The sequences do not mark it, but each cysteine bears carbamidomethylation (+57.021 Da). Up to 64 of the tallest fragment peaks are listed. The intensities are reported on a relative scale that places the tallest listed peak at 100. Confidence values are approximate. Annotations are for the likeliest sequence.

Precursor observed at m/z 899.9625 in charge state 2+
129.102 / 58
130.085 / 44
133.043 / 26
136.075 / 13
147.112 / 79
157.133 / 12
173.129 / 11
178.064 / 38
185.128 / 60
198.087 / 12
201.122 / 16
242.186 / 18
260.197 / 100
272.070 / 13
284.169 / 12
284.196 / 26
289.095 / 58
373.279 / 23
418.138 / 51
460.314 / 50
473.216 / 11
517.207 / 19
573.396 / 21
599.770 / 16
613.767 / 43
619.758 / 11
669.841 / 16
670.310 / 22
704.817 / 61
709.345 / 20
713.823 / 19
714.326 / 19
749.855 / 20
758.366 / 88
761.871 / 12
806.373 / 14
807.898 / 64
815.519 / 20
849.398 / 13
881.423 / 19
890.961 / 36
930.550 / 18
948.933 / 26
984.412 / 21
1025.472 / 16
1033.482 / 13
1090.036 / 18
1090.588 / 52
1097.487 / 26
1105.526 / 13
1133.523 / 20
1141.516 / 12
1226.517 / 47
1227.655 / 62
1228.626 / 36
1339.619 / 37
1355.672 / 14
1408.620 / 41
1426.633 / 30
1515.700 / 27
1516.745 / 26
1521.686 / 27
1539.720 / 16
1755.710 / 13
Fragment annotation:
147.112 y_1
260.197 y_2
373.279 y_3
460.314 y_4
573.396 y_5
815.519 y_7
930.550 y_8
1090.588 y_9
1227.655 y_10
1355.672 y_11
1515.700 y_12
758.366 y_12²⁺
807.898 y_13²⁺
185.128 b_2
284.196 b_3
709.345 b_6
984.412 b_8
1097.487 b_9
1226.517 b_10
613.767 b_10²⁺
1339.619 b_11
670.310 b_11²⁺
1426.633 b_12
713.823 b_12²⁺
1539.720 b_13
129.102 y_1-H2O
130.085 y_1-NH3
242.186 y_2-H2O
669.841 y_11-NH3²⁺
749.855 y_12-NH3²⁺
1408.620 b_12-H2O
704.817 b_12-H2O²⁺
1521.686 b_13-H2O
761.871 b_13-NH3²⁺
157.133 a_2
890.961 precursor-H2O²⁺
173.129 internal-LS-CO
201.122 internal-LS
289.095 internal-CQ
133.043 imm C(cam)
714.326 b_12²⁺+i
Likeliest peptide: LAVCQHCDLELSILK, very high
Chemical formula: C77H131N21O24S2; Precursor error: -0.7 ppm; Precursor neutral mass: 1797.910 Da; Order taken from the database: L1-A2

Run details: The sample was prepared from Homo sapiens. The peptides were measured on Q Exactive.